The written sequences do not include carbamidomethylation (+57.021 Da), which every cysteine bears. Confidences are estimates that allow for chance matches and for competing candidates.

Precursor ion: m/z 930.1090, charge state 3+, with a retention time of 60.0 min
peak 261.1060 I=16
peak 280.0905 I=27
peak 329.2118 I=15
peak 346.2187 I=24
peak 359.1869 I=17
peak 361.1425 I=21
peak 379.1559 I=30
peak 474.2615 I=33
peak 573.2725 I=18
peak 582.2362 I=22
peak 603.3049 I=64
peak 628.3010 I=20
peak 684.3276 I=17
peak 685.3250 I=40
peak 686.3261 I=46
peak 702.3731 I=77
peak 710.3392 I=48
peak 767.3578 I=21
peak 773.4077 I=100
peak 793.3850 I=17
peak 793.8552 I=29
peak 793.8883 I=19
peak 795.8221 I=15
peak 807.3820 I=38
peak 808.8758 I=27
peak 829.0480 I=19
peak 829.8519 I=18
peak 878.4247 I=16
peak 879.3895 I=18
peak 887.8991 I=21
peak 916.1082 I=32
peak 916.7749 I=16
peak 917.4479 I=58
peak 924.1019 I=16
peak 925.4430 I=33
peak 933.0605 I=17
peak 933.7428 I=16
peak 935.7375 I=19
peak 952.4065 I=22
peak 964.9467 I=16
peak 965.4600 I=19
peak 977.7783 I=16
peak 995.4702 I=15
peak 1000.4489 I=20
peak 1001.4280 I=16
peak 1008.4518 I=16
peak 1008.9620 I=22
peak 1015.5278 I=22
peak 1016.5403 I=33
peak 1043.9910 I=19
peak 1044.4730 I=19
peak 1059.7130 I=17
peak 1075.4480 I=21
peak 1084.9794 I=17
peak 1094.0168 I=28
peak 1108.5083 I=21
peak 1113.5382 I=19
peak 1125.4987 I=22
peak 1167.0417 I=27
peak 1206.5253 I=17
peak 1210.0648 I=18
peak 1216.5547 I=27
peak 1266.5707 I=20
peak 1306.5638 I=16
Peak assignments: no ion series assigned
Peptide call: not identified

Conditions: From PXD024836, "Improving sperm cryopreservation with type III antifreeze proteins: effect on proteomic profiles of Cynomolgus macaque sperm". Recorded for this sample: organism: Macaca fascicularis; material: sperm. Protease used: trypsin. The instrument in this experiment was timsTOF Pro.